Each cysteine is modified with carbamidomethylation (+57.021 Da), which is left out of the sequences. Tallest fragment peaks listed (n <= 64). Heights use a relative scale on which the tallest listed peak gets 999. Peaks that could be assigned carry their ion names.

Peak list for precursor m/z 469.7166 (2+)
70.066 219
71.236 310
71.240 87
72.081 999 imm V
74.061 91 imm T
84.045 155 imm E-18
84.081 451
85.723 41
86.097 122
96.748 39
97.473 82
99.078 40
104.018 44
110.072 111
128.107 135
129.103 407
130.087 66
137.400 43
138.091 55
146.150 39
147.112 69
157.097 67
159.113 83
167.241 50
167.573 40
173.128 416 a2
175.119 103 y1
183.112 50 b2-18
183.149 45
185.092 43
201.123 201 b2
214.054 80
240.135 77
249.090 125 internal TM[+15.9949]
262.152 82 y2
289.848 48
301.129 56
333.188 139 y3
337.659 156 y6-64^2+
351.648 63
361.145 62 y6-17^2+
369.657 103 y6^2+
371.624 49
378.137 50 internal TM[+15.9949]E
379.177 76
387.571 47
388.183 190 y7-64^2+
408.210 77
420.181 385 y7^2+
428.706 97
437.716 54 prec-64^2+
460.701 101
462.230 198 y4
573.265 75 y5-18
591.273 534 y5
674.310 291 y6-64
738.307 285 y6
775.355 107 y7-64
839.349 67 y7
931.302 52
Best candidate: VTM[+15.9949]EEASR (99%)
Molecular formula: C36H63N11O16S; Calculated monoisotopic mass: 937.4175 Da; Bonds covered: 7 of 7; Protein's organism: Homo sapiens; Precursor neutral mass: 937.419 Da; Residues the ladder does not order: none

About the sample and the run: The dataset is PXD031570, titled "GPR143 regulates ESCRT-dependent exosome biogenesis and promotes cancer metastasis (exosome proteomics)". The analysed material came from Homo sapiens. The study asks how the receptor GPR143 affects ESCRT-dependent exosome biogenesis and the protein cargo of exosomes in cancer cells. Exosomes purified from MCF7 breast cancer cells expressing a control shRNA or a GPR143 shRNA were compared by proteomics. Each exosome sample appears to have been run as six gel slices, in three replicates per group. Experimental condition: strain: MCF7; material: exosomes. The instrument in this experiment was Q Exactive.